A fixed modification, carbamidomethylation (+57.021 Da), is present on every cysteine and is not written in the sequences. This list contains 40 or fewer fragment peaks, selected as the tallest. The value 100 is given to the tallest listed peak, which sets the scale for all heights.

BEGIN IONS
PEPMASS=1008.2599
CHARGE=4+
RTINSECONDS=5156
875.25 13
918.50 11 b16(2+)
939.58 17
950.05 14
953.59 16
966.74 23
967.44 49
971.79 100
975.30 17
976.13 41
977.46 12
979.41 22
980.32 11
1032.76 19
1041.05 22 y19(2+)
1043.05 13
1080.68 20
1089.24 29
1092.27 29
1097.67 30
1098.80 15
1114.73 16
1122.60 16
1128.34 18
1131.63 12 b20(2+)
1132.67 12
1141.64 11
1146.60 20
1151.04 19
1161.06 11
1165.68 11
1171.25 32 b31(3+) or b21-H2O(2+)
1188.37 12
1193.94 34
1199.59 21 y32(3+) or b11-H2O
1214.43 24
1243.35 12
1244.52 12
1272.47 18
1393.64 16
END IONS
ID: DTSMSAYMSSRKTFEINPKSPIIAELKKKVEEN[+0.9840]GAE
Confidence in the match: very low
Other possibilities: DTSMSAYMSSRKTFEIN[+0.9840]PKSPIIAELKKKVEENGAE (very low)
Positional isomers that this scan does not fully resolve.

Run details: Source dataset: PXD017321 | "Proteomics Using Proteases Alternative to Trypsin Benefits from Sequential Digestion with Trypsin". Sample from Schizosaccharomyces pombe OY26. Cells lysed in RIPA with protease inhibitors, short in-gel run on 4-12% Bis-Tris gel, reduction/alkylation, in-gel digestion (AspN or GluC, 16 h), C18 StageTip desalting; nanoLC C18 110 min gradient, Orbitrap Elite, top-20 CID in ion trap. Conditions of this sample: strain: oy26; material: whole cell lysate; extract: in-gel digest with AspN. Proteolysis was carried out with Asp-N. Recorded with CID fragmentation (instrument: LTQ Orbitrap Elite). Fragment masses are of low resolution, good to about 0.5 m/z.